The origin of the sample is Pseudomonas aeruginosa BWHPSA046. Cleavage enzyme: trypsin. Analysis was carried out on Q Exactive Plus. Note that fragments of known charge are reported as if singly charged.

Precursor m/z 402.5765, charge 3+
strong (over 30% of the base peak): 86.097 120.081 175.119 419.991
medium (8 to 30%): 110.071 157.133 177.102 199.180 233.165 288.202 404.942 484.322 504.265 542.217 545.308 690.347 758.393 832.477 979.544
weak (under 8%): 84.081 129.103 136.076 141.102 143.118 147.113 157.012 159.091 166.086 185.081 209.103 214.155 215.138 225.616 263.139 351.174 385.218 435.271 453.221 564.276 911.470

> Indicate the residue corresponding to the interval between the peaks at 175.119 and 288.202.
The gap amounts to 113.083; the matching residue is leucine or isoleucine (L/I) at residue mass 113.084.

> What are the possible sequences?
ILFPNHPVLR (confidence 0.99)

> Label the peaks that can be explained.
L/I immonium 86.097
F immonium 120.081
y1 175.119
y7 832.477
y4 484.322
H immonium 110.071
a2 199.180
y8 979.544
y2 288.202

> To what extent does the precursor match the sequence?
We calculate m/z 402.5766, so the error is -0.3 ppm.

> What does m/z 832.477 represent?
m/z: 832.477 | Ion: y7 | Description: the last 7 residues (PNHPVLR), charge 1+

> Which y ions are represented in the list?
y1, y2, y4, y7 and y8.